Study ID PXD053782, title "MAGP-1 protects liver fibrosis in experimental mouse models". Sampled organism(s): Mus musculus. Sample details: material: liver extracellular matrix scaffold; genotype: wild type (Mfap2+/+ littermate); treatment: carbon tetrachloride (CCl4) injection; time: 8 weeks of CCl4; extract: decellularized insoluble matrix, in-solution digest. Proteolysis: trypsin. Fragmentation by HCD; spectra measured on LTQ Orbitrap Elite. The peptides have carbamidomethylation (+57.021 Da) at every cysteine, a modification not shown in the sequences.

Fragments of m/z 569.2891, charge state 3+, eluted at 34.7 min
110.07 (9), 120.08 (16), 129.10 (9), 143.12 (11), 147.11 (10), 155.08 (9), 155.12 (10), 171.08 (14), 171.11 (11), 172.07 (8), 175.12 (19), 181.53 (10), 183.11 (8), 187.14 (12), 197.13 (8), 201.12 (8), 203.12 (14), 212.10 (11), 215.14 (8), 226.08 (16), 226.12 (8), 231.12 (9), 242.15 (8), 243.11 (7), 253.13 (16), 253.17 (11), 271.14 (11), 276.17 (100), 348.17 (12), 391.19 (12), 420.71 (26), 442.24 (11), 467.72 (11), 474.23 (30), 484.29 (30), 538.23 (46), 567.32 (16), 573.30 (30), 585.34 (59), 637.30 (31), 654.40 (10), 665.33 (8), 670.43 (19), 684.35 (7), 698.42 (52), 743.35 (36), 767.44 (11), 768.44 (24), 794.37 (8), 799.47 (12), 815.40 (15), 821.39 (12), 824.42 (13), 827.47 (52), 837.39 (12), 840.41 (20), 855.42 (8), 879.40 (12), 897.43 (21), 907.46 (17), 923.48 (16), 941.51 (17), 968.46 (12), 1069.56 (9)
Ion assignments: y1 +R = 175.12, y2 +T = 276.17, y3 +D = 391.19, y4 +M(+15.99) = 538.23, y5 +V = 637.30, y7 +NQ = 879.40, b4 = 484.29, b5 +T = 585.34, b6 +L = 698.42, b7 +E = 827.47, b8 +N = 941.51, b9 +Q = 1069.56, y4-64 = 474.23, y5-64 = 573.30, y7-64 = 815.40, b2-17 = 253.17, b5-18 = 567.32, a6 = 670.43, a7 = 799.47, int(TL-28) = 187.14, int(TL-18) = 197.13, int(TL) = 215.14, int(NQ) = 243.11
Interpretation: IRVDTLENQVM(+15.99)DTR
Confidence: 99%
Mods: oxidation on M11 | Monoisotopic mass: 1704.8465 Da | Share of listed intensity explained: 54% | Bonds covered: 10 of 13 | Protein: Glutathione S-transferase Mu 3 (Gstm3, P19639) | Location: 95-108 | Protein's organism: Mus musculus | Neutral mass: 1704.845 Da | Order not fixed by the main ion series: I1-D4